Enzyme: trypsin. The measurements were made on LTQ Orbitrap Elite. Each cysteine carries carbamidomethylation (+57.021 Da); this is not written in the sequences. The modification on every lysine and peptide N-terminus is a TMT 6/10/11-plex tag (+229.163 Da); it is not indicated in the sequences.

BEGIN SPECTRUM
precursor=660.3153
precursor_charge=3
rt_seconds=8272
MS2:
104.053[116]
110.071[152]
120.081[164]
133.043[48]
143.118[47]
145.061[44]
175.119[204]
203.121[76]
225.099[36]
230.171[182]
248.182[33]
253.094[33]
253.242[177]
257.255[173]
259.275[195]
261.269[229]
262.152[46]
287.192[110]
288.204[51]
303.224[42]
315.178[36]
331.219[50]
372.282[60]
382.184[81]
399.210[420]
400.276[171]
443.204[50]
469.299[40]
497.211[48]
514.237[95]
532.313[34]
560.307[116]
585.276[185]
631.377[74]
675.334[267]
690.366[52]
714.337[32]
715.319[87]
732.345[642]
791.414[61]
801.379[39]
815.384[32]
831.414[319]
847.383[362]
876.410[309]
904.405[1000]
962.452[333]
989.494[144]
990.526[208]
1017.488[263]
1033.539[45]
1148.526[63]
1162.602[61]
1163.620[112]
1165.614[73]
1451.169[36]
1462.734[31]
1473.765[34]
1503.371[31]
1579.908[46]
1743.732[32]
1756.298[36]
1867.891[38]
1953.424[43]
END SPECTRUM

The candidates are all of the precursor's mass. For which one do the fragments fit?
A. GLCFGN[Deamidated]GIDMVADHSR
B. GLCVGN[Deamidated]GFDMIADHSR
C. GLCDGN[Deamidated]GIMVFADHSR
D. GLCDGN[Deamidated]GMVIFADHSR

Best fit: C
Counting the matched b and y ions gives 9 for A, 10 for B, 15 for C and 12 for D.

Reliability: secure
Fragment assignments: 175.119 [y1] | 262.152 [y2] | 399.210 [y3] | 514.237 [y4] | 585.276 [y5] | 831.414 [y7] | 962.452 [y8] | 287.192 [b1] | 400.276 [b2] | 560.307 [b3] | 675.334 [b4] | 847.383 [b6] | 904.405 [b7] | 1017.488 [b8] | 1148.526 [b9] | 382.184 [y3-NH3] | 497.211 [y4-NH3] | 715.319 [y6-NH3] | 372.282 [a2] | 532.313 [a3] | 876.410 [a7] | 989.494 [a8] | 225.099 [int HS] | 253.094 [int DH] | 104.053 [imm M] | 110.071 [imm H] | 120.081 [imm F] | 133.043 [imm C(cam)] | 230.171 [cleaved tag]